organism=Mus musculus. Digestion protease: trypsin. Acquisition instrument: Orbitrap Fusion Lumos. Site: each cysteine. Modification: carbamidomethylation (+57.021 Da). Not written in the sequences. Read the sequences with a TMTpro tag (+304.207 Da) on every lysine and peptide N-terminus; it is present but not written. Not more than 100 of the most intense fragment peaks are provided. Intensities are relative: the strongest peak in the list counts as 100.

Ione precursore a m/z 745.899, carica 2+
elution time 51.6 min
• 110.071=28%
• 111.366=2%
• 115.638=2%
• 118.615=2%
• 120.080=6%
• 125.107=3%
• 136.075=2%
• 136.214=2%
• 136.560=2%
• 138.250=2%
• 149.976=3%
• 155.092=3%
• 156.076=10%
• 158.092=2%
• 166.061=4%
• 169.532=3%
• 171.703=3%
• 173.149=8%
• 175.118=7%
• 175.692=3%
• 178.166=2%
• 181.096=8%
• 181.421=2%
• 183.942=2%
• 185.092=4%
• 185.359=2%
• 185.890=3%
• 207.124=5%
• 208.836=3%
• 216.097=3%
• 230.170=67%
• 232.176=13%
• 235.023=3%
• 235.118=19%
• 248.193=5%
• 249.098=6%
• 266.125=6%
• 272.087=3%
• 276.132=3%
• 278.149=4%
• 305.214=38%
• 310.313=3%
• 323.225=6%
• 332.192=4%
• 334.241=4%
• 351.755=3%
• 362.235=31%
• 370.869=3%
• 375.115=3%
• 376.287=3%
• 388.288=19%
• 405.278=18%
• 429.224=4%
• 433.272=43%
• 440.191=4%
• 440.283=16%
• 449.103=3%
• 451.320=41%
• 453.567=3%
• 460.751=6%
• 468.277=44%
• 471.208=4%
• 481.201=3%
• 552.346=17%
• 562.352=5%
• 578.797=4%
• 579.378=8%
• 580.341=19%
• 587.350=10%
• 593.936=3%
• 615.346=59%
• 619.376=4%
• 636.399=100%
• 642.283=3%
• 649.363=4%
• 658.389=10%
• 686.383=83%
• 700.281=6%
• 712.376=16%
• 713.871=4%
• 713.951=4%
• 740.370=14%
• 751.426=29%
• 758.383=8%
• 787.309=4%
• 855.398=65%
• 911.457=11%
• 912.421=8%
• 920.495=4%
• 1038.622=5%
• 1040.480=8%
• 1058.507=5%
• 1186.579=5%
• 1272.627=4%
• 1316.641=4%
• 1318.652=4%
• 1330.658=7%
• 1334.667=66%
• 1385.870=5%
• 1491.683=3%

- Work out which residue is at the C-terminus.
  Lysine (K).

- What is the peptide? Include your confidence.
  1. GAFCN(+0.98)GQK (99%)

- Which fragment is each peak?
  636.399 is y3, 855.398 is b5, 433.272 is b2, 451.320 is y1, 305.214 is tag ion, 362.235 is b1, 751.426 is y4, 580.341 is b3, 405.278 is a2, 552.346 is a3, 712.376 is a4, 740.370 is b4, 911.457 is y5, 912.421 is b6, 579.378 is y2, 1040.480 is b7, 120.080 is F immonium, 562.352 is y2-NH3, 334.241 is a1, 619.376 is y3-NH3

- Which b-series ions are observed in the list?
  b1, b2, b3, b4, b5, b6 and b7.

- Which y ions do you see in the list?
  y1, y2, y3, y4 and y5.